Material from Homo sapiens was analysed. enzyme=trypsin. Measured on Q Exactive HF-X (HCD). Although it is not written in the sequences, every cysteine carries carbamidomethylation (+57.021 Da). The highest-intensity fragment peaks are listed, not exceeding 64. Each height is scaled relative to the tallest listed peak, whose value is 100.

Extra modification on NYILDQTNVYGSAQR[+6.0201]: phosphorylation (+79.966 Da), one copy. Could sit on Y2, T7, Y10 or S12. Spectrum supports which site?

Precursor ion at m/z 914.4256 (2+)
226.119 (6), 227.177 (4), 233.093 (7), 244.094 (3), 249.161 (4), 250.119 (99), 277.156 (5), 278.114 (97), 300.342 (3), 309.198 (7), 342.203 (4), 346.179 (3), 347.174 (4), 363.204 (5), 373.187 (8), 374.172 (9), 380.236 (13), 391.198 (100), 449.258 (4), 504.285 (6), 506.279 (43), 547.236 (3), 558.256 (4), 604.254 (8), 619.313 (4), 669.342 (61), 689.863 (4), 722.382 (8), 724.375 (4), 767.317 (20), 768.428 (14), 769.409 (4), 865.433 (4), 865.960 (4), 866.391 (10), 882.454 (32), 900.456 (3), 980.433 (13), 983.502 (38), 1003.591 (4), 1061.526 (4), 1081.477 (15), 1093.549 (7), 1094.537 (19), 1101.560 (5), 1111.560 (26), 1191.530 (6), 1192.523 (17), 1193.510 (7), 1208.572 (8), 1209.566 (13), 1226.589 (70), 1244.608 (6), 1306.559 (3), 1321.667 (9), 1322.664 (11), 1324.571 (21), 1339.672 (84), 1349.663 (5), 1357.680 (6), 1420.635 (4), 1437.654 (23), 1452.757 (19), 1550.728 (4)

S12 is the site: NYILDQTNVYGS[+79.9663]AQR[+6.0201]. S12 fits y4 at 547.236 and y5 at 604.254; the alternative, Y10, fails to. Take y6 at 767.317, y7 at 866.391 and y8 at 980.433: this evidence fits S12 and not T7. Localization to S12 is in line with b2 at 278.114, b3 at 391.198 and y12 at 1437.654; localization to Y2 is not.

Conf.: near certain
Explained peaks:
mz,ion
309.198,y2
380.236,y3
547.236,y4
604.254,y5
767.317,y6
866.391,y7
980.433,y8
1081.477,y9
1324.571,y11
1437.654,y12
1550.728,y13
278.114,b2
391.198,b3
504.285,b4
619.313,b5
1061.526,b9
449.258,y4-H3PO4
506.279,y5-H3PO4
669.342,y6-H3PO4
882.454,y8-H3PO4
983.502,y9-H3PO4
1111.560,y10-H3PO4
1191.530,y10-H2O
1192.523,y10-NH3
1226.589,y11-H3PO4
1306.559,y11-H2O
1339.672,y12-H3PO4
1420.635,y12-NH3
1452.757,y13-H3PO4
373.187,b3-H2O
374.172,b3-NH3
250.119,a2
363.204,a3
865.433,p-H3PO4++
227.177,IL internal
244.094,DQ internal
249.161,YI-CO internal
277.156,YI internal
342.203,ILD internal